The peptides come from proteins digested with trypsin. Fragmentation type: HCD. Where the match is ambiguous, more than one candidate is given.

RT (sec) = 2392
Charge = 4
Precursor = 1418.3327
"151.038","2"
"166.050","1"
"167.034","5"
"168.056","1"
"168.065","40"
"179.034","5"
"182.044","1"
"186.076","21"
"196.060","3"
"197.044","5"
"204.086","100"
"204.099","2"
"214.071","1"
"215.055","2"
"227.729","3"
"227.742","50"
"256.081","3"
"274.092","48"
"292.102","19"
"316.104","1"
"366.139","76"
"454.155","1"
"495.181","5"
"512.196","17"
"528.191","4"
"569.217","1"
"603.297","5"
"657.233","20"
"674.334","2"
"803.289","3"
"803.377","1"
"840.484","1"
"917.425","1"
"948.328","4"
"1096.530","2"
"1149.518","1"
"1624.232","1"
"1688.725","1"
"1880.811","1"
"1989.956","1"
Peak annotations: no ion series assigned
Matches: unknown
Precursor neutral mass: 5669.302 Da